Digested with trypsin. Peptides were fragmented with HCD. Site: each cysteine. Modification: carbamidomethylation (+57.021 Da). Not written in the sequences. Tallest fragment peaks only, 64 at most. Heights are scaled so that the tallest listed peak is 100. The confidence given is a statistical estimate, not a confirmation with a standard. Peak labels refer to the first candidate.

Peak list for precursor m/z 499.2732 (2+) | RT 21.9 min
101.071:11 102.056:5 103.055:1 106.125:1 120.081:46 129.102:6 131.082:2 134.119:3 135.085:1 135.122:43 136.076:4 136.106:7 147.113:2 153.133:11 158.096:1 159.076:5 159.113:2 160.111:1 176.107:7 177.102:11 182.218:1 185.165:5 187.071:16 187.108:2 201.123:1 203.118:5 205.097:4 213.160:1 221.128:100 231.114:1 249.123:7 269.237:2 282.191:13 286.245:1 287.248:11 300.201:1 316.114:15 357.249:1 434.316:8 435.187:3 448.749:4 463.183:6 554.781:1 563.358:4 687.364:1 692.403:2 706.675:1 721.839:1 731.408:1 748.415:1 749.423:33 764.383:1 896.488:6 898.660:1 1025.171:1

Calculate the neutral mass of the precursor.
996.532 Da; that is (m/z − 1.00728) times 2.

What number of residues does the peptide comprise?
The peptide is 8 residues long.

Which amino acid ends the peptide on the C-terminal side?
Residue: lysine (K).

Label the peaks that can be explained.
153.133 is y(1) +K(+6.02); 287.248 is y(2) +K(+6.02); 434.316 is y(3) +F; 563.358 is y(4) +E; 692.403 is y(5) +E; 749.423 is y(6) +G; 896.488 is y(7) +F; 448.749 is y(7)^2+; 249.123 is b(2) +TF; 435.187 is b(4) +GE; 135.122 is y(1)-H2O; 136.106 is y(1)-NH3; 269.237 is y(2)-H2O; 731.408 is y(6)-H2O; 231.114 is b(2)-H2O; 221.128 is a(2); 159.076 is internal-GE-CO; 177.102 is internal-FG-CO; 187.071 is internal-GE; 205.097 is internal-FG; 282.191 is internal-FK(+6.02); 316.114 is internal-GEE; 463.183 is internal-FGEE; 102.056 is imm. E; 120.081 is imm. F

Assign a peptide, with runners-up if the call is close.
TFGEEFK(+6.02)K(+6.02)
Est. probability: 99%
Competing matches: nothing close

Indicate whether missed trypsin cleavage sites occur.
There are none.